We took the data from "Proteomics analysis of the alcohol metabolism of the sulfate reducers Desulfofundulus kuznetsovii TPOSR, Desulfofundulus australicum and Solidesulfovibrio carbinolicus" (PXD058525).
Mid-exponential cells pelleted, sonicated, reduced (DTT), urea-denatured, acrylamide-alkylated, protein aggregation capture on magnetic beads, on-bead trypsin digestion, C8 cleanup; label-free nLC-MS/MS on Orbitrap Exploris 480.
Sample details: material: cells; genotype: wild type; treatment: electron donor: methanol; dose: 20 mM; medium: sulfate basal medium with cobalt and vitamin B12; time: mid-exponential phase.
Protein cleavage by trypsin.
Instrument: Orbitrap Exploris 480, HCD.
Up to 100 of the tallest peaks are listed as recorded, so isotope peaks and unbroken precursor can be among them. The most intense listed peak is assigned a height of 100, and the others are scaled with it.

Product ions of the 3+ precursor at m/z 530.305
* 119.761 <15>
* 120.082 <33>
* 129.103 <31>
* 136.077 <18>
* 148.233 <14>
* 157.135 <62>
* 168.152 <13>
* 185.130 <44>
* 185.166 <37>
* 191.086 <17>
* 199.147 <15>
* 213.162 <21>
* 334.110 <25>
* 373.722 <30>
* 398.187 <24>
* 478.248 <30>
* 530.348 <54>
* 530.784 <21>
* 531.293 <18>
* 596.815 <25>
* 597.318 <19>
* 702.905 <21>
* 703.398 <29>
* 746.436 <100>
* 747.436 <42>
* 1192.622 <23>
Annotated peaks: 120.08 [Imm-F], 157.14 [a2], 185.13 [b2], 185.17 [int(LV-CO)], 213.16 [int(LV)], 334.11 [int(SMD)], 373.72 [y6(2+)], 596.82 [y10(2+)], 597.32 [y10(2+) M+1], 746.44 [y6], 747.44 [y6 M+1], 1192.62 [y10]
Peptide matches:
1. ALVISMDLPFAQKR 0.60
Precursor neutral mass: 1587.893 Da